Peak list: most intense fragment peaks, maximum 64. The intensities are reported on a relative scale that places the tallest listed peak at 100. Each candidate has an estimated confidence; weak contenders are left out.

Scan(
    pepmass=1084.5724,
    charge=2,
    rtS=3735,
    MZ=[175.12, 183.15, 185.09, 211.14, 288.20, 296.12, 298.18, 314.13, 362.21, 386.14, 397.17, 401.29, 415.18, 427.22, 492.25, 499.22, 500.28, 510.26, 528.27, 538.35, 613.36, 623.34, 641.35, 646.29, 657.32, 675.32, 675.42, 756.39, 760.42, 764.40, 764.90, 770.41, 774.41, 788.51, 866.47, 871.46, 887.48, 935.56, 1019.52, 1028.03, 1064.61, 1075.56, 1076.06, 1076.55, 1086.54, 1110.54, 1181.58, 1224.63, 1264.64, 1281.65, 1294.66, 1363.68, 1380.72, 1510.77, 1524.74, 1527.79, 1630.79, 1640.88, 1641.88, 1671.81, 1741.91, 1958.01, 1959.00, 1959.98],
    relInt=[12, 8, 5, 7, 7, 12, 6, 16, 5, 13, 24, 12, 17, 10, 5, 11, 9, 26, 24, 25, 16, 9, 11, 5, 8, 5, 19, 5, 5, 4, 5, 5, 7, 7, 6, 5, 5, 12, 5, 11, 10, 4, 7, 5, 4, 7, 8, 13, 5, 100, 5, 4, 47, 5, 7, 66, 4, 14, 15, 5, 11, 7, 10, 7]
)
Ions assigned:
  175.12 y_1
  288.20 y_2
  401.29 y_3
  538.35 y_4
  935.56 y_7
  1064.61 y_8
  1224.63 y_9
  1281.65 y_10
  1380.72 y_11
  1527.79 y_12
  764.40 y_12^2+
  1640.88 y_13
  1741.91 y_14
  871.46 y_14^2+
  1958.01 y_16
  1028.03 y_17^2+
  211.14 b_2
  298.18 b_3
  427.22 b_4
  528.27 b_5
  641.35 b_6
  887.48 b_8
  1630.79 b_14
  1264.64 y_10-NH3
  1363.68 y_11-NH3
  1510.77 y_12-NH3
  1019.52 y_17-NH3^2+
  510.26 b_5-H2O
  623.34 b_6-H2O
  770.41 b_7-H2O
  1086.54 b_10-H2O
  183.15 a_2
  613.36 a_6
  1075.56 precursor-H2O^2+
  1076.06 precursor-NH3^2+
  185.09 internal PS
  296.12 internal PSE-H2O
  314.13 internal PSE
  362.21 internal TIF
  415.18 internal PSET
  764.90 y_12^2+ isotope
  1641.88 y_13 isotope
  1959.00 y_16 isotope
Ranking:
1. LPSETIFVGC[Carbamidomethyl]EFLHHLLR (confident)
Modifications: carbamidomethylation on C10
Formula: C100H154N26O26S
Theoretical neutral mass: 2167.1248 Da
Error: +2.5 ppm
Share of listed intensity explained: 78%
Bonds covered: 15 of 17
Protein: Gem-associated protein 4 (GEMIN4, P57678)
Location: 308-325
Protein's organism: Homo sapiens
Precursor neutral mass: 2167.130 Da
Stretches of unproven order: F12-H14

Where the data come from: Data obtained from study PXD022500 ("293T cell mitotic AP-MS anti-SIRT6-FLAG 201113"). Species: Homo sapiens. Recorded for this sample: strain: HEK293T; material: cells; treatment: paclitaxel (mitotic arrest); time: mitosis; medium: DMEM with 10% fetal bovine serum; extract: anti-FLAG immunoprecipitation, in-gel digest. Proteolysis was carried out with trypsin. Which instrument and fragmentation? Q Exactive HF and HCD.